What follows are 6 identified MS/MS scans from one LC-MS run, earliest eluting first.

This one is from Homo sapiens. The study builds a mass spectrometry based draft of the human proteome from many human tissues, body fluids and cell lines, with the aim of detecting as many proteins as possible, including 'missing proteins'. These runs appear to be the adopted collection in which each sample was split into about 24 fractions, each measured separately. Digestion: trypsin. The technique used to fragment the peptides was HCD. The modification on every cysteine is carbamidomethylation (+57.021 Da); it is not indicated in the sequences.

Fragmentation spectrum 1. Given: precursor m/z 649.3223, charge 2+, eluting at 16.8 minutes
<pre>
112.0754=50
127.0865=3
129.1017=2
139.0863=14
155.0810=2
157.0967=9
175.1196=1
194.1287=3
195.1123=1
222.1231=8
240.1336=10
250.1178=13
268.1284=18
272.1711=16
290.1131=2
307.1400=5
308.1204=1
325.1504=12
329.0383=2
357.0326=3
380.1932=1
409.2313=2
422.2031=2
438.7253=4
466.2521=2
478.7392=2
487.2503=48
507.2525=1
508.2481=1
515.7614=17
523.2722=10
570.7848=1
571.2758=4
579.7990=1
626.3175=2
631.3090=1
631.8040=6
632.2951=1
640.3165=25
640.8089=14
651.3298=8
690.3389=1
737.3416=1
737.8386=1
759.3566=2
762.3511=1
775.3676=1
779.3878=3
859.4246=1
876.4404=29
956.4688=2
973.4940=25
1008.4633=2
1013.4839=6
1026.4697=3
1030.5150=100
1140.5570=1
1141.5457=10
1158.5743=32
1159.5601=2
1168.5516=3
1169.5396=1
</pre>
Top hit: [Acetyl]-PQGPPQQGGHPR, 0.99
Modified residues: acetylation on the N-terminus | Mass error: -1.8 ppm | Protein: Salivary acidic proline-rich phosphoprotein 1/2 (PRH1, P02810) | Order taken from the database: none
Annotated peaks:
  112.0754 a(1)
  127.0865 int(GP-CO)
  155.0810 int(GP)
  175.1196 y(1)
  195.1123 int(PP)
  240.1336 a(2)
  250.1178 b(2)-H2O
  268.1284 b(2)
  272.1711 y(2)
  307.1400 b(3)-H2O
  308.1204 b(3)-NH3
  325.1504 b(3)
  380.1932 int(QGPP)
  409.2313 y(3)
  422.2031 b(4)
  438.7253 y(8)++
  466.2521 y(4)
  478.7392 y(9)-NH3++
  487.2503 y(9)++
  507.2525 y(10)-NH3++
  508.2481 int(PPQQG)
  515.7614 y(10)++
  523.2722 y(5)
  571.2758 y(11)-NH3++
  640.3165 p-H2O++
  640.8089 p-NH3++
  651.3298 y(6)
  775.3676 b(7)
  779.3878 y(7)
  876.4404 y(8)
  956.4688 y(9)-NH3
  973.4940 y(9)
  1008.4633 b(10)-H2O
  1013.4839 y(10)-NH3
  1026.4697 b(10)
  1030.5150 y(10)
  1141.5457 y(11)-NH3
  1158.5743 y(11)

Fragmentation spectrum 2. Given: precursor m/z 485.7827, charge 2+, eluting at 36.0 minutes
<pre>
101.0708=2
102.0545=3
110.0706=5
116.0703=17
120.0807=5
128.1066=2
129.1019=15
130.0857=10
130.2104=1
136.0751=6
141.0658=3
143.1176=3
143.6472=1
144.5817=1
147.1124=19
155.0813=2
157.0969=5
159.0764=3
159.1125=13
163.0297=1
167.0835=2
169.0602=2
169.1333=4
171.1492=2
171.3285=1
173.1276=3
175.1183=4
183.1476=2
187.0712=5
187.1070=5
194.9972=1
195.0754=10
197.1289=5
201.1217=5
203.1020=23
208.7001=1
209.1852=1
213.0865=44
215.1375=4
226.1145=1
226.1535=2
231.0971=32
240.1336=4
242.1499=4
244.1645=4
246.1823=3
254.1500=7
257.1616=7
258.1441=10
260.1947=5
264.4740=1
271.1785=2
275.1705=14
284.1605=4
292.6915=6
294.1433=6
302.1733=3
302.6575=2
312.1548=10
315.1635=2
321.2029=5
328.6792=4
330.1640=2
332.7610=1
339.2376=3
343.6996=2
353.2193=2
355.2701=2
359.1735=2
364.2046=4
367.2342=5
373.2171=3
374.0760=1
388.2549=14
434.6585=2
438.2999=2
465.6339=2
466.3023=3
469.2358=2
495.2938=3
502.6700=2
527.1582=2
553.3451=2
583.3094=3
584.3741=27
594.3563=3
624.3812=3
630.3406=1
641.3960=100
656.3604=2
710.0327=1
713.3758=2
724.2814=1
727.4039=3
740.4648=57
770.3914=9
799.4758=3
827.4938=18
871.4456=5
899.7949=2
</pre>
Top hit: [Acetyl]-TSVGPVIQK, 0.99
Modified residues: acetylation on the N-terminus | Mass error: +1.4 ppm | Protein: NADPH-dependent 3-demethoxyubiquinone 3-hydroxylase, mitochondrial (COQ7, Q99807) | Order taken from the database: none
Annotated peaks:
  101.0708 immonium Q
  116.0703 a(1)
  129.1019 y(1)-H2O
  130.0857 y(1)-NH3
  147.1124 y(1)
  155.0813 int(GP)
  157.0969 int(VG)
  159.1125 int(SV-CO)
  169.1333 int(PV-CO)
  187.1070 int(SV)
  197.1289 int(PV)
  203.1020 a(2)
  213.0865 b(2)-H2O
  231.0971 b(2)
  242.1499 int(IQ)
  244.1645 y(4)++
  254.1500 int(VGP)
  257.1616 y(2)-H2O
  258.1441 y(2)-NH3
  275.1705 y(2)
  292.6915 y(5)++
  302.1733 a(3)
  312.1548 b(3)-H2O
  321.2029 y(6)++
  330.1640 b(3)
  353.2193 int(VGPV)
  367.2342 int(GPVI)
  388.2549 y(3)
  583.3094 b(6)
  584.3741 y(5)
  641.3960 y(6)
  740.4648 y(7)
  827.4938 y(8)

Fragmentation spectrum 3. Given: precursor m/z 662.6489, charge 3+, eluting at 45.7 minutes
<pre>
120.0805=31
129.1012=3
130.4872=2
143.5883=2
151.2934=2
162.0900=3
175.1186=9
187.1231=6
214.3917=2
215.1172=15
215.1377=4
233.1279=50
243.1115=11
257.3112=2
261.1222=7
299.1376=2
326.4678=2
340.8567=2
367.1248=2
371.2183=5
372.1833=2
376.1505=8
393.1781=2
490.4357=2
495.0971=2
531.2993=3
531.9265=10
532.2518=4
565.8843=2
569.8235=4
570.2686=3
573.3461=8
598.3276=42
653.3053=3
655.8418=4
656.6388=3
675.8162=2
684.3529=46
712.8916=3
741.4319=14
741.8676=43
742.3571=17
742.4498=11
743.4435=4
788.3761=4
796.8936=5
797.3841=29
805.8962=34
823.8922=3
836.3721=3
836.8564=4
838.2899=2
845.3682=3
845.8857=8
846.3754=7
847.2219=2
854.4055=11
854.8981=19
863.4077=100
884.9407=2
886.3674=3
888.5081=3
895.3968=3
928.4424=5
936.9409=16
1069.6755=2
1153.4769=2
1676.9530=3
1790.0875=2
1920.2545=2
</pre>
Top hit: [Acetyl]-AFDQDGDGHITVDELRR, 0.99
Modified residues: acetylation on the N-terminus | Mass error: +0.5 ppm | Protein: Calmodulin-like protein 5 (CALML5, Q9NZT1) | Order taken from the database: H9-D13, E14-R16
Annotated peaks:
  120.0805 immonium F
  175.1186 y(1)
  215.1377 int(IT)
  233.1279 a(2)
  243.1115 b(2)-H2O
  261.1222 b(2)
  376.1505 b(3)
  569.8235 y(9)++
  573.3461 y(4)
  598.3276 y(10)++
  655.8418 y(11)++
  656.6388 p-H2O+++
  684.3529 y(12)++
  741.8676 y(13)++
  796.8936 y(14)-H2O++
  797.3841 y(14)-NH3++
  805.8962 y(14)++
  854.4055 y(15)-H2O++
  854.8981 y(15)-NH3++
  863.4077 y(15)++
  936.9409 y(16)++

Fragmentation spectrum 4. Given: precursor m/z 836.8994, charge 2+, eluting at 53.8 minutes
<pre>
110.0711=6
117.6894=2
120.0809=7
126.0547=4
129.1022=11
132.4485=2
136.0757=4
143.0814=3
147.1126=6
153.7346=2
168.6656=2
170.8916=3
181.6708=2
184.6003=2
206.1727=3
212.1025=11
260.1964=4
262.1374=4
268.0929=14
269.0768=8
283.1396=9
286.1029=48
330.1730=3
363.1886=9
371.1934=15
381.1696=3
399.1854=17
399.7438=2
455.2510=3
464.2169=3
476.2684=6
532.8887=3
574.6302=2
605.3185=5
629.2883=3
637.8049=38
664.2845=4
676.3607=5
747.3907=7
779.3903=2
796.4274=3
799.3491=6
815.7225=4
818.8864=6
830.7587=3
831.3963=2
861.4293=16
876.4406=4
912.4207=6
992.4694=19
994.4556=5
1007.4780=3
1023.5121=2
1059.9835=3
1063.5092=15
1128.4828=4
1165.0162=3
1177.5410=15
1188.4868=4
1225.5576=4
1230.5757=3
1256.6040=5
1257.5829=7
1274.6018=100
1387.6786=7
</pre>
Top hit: [Acetyl]-QDLPNAMNAAEITDK, 0.99
Modified residues: acetylation on the N-terminus | Mass error: +4.1 ppm | Order taken from the database: Q1-D2
Annotated peaks:
  129.1022 y(1)-H2O
  143.0814 a(1)
  147.1126 y(1)
  212.1025 int(PN)
  262.1374 y(2)
  268.0929 b(2)-H2O
  269.0768 b(2)-NH3
  283.1396 int(PNA)
  286.1029 b(2)
  363.1886 y(3)
  371.1934 a(3)
  381.1696 b(3)-H2O
  399.1854 b(3)
  476.2684 y(4)
  605.3185 y(5)
  629.2883 y(12)-NH3++
  637.8049 y(12)++
  664.2845 b(6)-NH3
  676.3607 y(6)
  747.3907 y(7)
  861.4293 y(8)
  992.4694 y(9)
  1063.5092 y(10)
  1177.5410 y(11)
  1256.6040 y(12)-H2O
  1257.5829 y(12)-NH3
  1274.6018 y(12)
  1387.6786 y(13)

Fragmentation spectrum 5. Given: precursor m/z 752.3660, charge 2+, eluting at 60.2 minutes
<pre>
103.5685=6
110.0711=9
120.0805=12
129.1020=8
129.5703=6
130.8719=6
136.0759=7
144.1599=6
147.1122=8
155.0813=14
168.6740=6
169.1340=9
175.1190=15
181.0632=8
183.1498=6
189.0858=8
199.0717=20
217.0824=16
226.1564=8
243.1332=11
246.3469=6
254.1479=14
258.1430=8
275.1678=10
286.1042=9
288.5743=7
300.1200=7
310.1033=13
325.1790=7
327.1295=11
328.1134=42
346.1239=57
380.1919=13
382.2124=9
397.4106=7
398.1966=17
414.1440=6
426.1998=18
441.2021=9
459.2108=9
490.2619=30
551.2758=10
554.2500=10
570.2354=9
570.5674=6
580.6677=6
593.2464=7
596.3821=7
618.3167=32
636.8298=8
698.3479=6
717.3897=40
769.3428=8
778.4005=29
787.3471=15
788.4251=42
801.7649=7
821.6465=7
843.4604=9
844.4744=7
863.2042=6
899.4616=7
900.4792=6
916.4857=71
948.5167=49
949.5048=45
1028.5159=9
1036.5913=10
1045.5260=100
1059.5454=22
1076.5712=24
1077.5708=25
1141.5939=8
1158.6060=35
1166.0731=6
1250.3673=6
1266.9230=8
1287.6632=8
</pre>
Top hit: [Acetyl]-SSEIEQAVQSLDR, 0.99
Modified residues: acetylation on the N-terminus | Mass error: -2.5 ppm | Protein: Actin-related protein 2/3 complex subunit 5-like protein (ARPC5L, Q9BPX5) | Order taken from the database: S1-S2, S10-D12
Annotated peaks:
  175.1190 y(1)
  189.0858 a(2)
  199.0717 b(2)-H2O
  217.0824 b(2)
  243.1332 int(EI)
  328.1134 b(3)-H2O
  346.1239 b(3)
  441.2021 b(4)-H2O
  459.2108 b(4)
  490.2619 y(4)
  570.2354 b(5)-H2O
  618.3167 y(5)
  717.3897 y(6)
  769.3428 b(7)-H2O
  787.3471 b(7)
  788.4251 y(7)
  899.4616 y(8)-NH3
  916.4857 y(8)
  1045.5260 y(9)
  1141.5939 y(10)-NH3
  1158.6060 y(10)
  1287.6632 y(11)

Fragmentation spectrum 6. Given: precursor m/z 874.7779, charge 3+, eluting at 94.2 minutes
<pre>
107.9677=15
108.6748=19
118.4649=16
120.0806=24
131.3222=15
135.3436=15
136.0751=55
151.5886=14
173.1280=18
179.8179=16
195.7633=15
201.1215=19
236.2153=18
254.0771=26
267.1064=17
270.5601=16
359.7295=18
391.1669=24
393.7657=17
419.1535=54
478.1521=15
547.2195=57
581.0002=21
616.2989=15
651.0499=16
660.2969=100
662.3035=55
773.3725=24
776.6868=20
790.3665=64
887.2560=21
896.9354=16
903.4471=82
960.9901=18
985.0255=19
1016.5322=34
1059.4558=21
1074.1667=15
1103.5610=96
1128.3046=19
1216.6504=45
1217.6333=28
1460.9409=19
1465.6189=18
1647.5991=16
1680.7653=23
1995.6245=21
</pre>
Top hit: [Acetyl]-NDFQLIGIQDGYLSLLQDSGEVR, 0.90
Modified residues: acetylation on the N-terminus | Mass error: +5.5 ppm | Protein: Eukaryotic translation initiation factor 5A-1 (EIF5A, P63241) | Order taken from the database: N1-F3, G7-Y12, D18-R23
Annotated peaks:
  120.0806 immonium F
  136.0751 immonium Y
  173.1280 int(LS-CO)
  201.1215 int(LS)
  254.0771 b(2)-H2O
  419.1535 b(3)
  547.2195 b(4)
  660.2969 b(5)
  662.3035 y(6)
  773.3725 b(6)
  790.3665 y(7)
  903.4471 y(8)
  1016.5322 y(9)
  1103.5610 y(10)
  1216.6504 y(11)